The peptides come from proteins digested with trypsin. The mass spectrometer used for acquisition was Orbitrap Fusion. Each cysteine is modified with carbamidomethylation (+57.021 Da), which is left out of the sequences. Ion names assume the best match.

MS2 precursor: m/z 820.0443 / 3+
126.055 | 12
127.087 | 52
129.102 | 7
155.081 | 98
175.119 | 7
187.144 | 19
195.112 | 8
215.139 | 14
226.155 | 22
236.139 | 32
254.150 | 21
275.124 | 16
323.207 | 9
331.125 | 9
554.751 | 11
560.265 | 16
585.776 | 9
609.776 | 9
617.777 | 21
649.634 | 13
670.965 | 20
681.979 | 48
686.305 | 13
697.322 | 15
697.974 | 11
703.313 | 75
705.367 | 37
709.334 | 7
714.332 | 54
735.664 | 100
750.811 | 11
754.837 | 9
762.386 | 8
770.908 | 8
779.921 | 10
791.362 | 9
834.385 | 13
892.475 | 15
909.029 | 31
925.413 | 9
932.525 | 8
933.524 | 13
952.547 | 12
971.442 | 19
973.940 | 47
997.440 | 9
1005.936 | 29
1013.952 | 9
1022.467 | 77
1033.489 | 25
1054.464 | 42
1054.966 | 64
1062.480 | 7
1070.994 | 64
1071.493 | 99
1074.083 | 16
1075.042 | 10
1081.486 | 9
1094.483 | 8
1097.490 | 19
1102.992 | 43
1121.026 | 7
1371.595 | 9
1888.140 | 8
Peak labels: y1 at 175.12, y7 at 705.37, y11 at 1097.49, y12++ at 617.78, y13 at 1371.60, y13++ at 686.31, y14++ at 754.84, y18++ at 1005.94, y19++ at 1054.46, y20++ at 1102.99, y20+++ at 735.66, b2 at 155.08, b3 at 254.15, y11-CH4SO at 1033.49, y12-CH4SO++ at 585.78, y18-CH4SO++ at 973.94, y19-CH4SO++ at 1022.47, y20-CH4SO++ at 1070.99, y20-NH3++ at 1094.48, b3-H2O at 236.14, a2 at 127.09, a3 at 226.16, internal-PPPMH at 560.27, internal-PPPMHH at 697.32, y19++ iso1 at 1054.97, y20-CH4SO++ iso1 at 1071.49
Peptide call: GPVPPPMHHHHHGMGM[Oxidation]PYGGVGR
Certainty: possible
Close rivals: GPVPPPMHHHHHGM[Oxidation]GMPYGGVGR (possible)
Observed mass: 2457.111 Da